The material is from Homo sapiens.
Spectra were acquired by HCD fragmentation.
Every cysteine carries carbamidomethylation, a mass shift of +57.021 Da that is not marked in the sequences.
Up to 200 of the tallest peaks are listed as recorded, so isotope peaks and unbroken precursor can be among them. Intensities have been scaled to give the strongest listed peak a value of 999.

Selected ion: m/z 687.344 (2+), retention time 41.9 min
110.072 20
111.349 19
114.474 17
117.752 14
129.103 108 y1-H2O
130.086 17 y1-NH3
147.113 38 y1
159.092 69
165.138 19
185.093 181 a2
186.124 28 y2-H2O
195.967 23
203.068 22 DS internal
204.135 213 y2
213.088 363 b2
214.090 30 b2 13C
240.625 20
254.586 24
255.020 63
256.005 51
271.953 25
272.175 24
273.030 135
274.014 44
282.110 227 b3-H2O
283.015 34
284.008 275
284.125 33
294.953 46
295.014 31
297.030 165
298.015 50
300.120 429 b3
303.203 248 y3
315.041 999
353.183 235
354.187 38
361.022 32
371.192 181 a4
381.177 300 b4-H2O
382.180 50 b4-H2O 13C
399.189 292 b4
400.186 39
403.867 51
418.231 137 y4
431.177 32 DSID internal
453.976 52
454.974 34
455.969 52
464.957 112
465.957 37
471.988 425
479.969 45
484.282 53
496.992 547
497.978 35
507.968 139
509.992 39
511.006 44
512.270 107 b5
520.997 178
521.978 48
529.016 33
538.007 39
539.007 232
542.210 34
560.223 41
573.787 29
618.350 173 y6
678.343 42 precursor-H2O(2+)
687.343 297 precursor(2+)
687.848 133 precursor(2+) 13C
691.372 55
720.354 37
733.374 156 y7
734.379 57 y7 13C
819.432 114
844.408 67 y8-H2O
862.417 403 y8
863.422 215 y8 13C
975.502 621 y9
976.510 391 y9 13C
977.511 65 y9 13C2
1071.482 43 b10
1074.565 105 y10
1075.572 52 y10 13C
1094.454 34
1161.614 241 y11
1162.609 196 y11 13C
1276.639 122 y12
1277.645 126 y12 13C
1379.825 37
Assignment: PDSVIEDSIDVGK [99%]
Mods: none; Calculated monoisotopic mass: 1372.6722 Da; Intensity explained: 56%; Cleavages seen: 11 of 12; Protein match: Protoheme IX farnesyltransferase, mitochondrial (COX10, Q12887); Position in protein: 123-135; Order not fixed by the main ion series: S8-I9